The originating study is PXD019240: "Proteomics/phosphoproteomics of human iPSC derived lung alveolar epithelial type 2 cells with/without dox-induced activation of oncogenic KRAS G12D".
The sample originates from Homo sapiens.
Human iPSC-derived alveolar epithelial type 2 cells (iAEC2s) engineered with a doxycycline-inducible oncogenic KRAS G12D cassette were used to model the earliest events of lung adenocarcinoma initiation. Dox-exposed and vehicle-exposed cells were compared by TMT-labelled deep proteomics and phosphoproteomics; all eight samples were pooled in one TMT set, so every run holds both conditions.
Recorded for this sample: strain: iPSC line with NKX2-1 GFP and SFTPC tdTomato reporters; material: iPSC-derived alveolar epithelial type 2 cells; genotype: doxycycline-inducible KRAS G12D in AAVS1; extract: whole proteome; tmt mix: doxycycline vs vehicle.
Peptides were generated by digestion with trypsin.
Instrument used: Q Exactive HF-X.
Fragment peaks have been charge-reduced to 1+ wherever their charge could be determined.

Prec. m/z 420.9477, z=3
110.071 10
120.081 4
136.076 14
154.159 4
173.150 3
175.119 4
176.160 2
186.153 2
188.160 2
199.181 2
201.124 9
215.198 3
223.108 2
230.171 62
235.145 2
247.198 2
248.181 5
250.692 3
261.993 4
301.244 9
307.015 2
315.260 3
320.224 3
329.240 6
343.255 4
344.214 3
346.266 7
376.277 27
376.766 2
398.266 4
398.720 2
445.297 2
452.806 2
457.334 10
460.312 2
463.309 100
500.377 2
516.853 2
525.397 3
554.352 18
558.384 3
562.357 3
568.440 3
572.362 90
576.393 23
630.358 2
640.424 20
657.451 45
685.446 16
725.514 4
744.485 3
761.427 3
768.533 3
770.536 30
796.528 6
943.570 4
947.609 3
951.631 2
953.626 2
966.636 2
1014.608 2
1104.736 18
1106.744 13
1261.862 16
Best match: VK[TMT6plex]DILSK[TMT6plex]
Posterior probability: 98%
PTMs: a TMT 6/10/11-plex tag on K2 and a TMT 6/10/11-plex tag on K7; Molecular formula: C52[13C]8H107N11[15N]2O15; Theoretical neutral mass: 1259.8219 Da; Intensity explained: 61%; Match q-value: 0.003; Source protein: Protein FAM98B (FAM98B, Q52LJ0); Taxon: Homo sapiens; Observed mass: 1259.821 Da
Annotation: 201.124 -> int LS; 230.171 -> intact tag; 376.277 -> y1; 445.297 -> y2-18; 457.334 -> b2; 463.309 -> y2; 554.352 -> b3-18; 558.384 -> y3-18; 572.362 -> b3; 576.393 -> y3; 657.451 -> a4; 685.446 -> b4